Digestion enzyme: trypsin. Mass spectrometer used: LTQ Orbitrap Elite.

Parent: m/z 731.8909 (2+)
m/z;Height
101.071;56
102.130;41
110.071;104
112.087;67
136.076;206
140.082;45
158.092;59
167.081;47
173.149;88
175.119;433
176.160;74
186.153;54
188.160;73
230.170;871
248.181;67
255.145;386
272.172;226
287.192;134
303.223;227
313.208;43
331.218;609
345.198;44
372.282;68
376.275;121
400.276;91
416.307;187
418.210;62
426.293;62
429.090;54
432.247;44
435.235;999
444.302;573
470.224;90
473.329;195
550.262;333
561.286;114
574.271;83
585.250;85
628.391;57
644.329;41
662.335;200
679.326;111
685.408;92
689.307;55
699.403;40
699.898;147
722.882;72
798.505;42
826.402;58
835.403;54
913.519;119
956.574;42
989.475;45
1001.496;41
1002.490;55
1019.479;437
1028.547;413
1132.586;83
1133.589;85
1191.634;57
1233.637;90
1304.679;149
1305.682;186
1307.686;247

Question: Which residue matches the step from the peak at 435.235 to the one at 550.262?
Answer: Spacing 115.027 -> aspartate (D), residue mass 115.027.

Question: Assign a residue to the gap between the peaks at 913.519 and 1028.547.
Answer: Observed difference: 115.028. Matching residue: aspartate (D). Residue mass: 115.027.

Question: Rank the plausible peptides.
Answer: [TMT6plex]-TLPSGLDDYPR
Match confidence: 99%
Close rivals: none close

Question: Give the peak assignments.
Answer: 175.119 is y1 | 272.172 is y2 | 435.235 is y3 | 550.262 is y4 | 1019.479 is y9 | 331.218 is b1 | 444.302 is b2 | 628.391 is b4 | 685.408 is b5 | 913.519 is b7 | 1028.547 is b8 | 158.092 is y1-NH3 | 255.145 is y2-NH3 | 418.210 is y3-NH3 | 426.293 is b2-H2O | 303.223 is a1 | 416.307 is a2 | 722.882 is parent-H2O(2+) | 470.224 is internal-PSGLD | 585.250 is internal-PSGLDD | 112.087 is R-NH3 immonium | 136.076 is Y immonium | 230.170 is whole tag

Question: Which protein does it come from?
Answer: Mannosyl-oligosaccharide glucosidase (Mogs, O88941), residues 574 to 584.

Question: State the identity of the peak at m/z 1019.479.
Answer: Ion y9 is the peak at m/z 1019.479: the last 9 residues (PSGLDDYPR), charge 1+.

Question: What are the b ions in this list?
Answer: b1, b2, b4, b5, b7 and b8.